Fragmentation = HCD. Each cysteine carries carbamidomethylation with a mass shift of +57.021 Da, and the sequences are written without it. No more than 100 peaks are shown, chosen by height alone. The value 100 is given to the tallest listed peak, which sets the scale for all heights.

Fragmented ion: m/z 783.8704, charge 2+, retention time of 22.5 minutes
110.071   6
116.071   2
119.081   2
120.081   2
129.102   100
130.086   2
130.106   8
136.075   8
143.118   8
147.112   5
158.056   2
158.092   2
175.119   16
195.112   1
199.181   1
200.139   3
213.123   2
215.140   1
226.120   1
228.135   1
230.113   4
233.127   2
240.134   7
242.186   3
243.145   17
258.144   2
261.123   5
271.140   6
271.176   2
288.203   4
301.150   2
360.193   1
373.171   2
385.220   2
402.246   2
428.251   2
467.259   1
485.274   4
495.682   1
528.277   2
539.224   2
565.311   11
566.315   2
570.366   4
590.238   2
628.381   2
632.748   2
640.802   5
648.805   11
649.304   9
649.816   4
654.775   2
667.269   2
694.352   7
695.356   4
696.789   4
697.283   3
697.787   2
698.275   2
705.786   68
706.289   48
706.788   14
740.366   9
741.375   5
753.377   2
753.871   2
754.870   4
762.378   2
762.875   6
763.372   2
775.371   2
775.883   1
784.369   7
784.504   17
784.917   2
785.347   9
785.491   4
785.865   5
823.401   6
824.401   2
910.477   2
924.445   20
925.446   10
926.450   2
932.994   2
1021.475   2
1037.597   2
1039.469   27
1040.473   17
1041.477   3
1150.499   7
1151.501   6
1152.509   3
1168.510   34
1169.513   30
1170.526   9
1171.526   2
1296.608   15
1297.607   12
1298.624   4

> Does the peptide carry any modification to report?
Yes. Present: carbamylation on the N-terminus.

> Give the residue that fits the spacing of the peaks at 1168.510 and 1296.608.
Between the peaks lies a gap of 128.098, matching lysine (K), for which the residue mass is 128.095.

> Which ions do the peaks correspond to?
136.075  imm Y
158.056  b2
158.092  y1-NH3
175.119  y1
243.145  a3
271.140  b3
271.176  y2-NH3
288.203  y2
373.171  int(KED)
385.220  y3-NH3
402.246  y3
428.251  int(GIKE)
528.277  b5
565.311  y4
566.315  y4 isotope
648.805  y10++
649.304  y10++ isotope
694.352  y5
695.356  y5 isotope
823.401  y6
824.401  y6 isotope
924.445  y7
925.446  y7 isotope
926.450  y7 2nd isotope
1039.469  y8
1040.473  y8 isotope
1041.477  y8 2nd isotope
1150.499  y9-H2O
1151.501  y9-H2O isotope
1152.509  y9-H2O 2nd isotope
1168.510  y9
1169.513  y9 isotope
1170.526  y9 2nd isotope
1171.526  y9 3rd isotope
1296.608  y10
1297.607  y10 isotope

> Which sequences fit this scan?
{"(+43.01)-GGIKEDTEEYNLR": "99%"}